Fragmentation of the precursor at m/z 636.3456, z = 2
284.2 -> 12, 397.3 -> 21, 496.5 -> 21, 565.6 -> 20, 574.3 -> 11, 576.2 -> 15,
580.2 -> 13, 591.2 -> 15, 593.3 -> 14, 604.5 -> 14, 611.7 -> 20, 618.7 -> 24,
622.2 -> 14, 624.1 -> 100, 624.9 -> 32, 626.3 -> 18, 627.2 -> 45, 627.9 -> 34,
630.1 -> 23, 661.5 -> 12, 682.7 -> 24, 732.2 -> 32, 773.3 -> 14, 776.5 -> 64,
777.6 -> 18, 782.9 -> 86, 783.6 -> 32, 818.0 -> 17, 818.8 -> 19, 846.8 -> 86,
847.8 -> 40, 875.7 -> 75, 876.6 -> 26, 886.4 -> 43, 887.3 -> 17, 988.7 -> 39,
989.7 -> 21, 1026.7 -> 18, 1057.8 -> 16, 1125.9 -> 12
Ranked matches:
  SPVLVDSNVDVK 0.99
Modifications: none; Formula: C55H94N14O20; Theoretical neutral mass: 1270.6769 Da; Precursor error: -0.2 ppm; Matched intensity: 33%; Bond coverage: 6 of 11; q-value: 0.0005; Order not fixed by the main ion series: S1-V3, N8-D10, V11-K12
Peak labels: y5+ (574.3), y6+ (661.5), y7+ (776.5), y8+ (875.7), y9+ (988.7), b3+ (284.2), b4+ (397.3), b5+ (496.5), b10+ (1026.7), prec-H2O++ (627.2), y7+ 13C (777.6), y8+ 13C (876.6), y9+ 13C (989.7)

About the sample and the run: Taxonomy: Selaginella moellendorffii. The sample: run type: fraction series; material: green tissue; extract: native protein extract, size exclusion chromatography; fraction: SEC fraction 04. Protease used: trypsin. Data acquired on Orbitrap Fusion Lumos. Fragment m/z values are accurate only to about 0.5.